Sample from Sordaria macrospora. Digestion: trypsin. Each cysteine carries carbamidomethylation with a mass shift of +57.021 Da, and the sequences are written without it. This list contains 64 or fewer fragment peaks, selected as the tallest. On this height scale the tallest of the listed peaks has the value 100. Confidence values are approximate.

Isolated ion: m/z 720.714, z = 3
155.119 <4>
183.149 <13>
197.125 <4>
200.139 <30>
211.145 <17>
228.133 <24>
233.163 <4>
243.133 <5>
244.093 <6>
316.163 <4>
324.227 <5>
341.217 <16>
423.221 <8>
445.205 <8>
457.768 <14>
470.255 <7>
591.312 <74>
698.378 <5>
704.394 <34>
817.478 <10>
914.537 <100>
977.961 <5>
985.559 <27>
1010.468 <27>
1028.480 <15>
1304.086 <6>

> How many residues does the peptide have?
Residue count: 19.

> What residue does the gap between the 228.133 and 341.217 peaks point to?
A residue mass of 113.084, that of leucine or isoleucine (L/I), matches the observed gap of 113.084.

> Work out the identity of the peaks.
  914.537 y8
  591.312 y5
  704.394 y6
  200.139 a2
  1010.468 b9-H2O
  985.559 y9
  228.133 b2
  211.145 int(PI)
  341.217 b3
  1028.480 b9
  457.768 y8^2
  183.149 int(PI-CO)
  817.478 y7
  423.221 y3
  445.205 int(PAFE)
  470.255 b4
  244.093 int(DQ)
  243.133 int(IE)
  324.227 int(PIL)
  698.378 b6
  316.163 int(FAP)

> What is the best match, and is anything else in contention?
NLIELDDQSFAPILPAFEK (confidence 0.99)

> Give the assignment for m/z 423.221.
m/z 423.221 is identified as y3, representing the last 3 residues (FEK), charge 1+.

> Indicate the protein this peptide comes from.
Amidase domain-containing protein (SMACR_00502, A0A8S9A442), residues 318 to 336.

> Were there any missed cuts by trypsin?
No missed cleavages.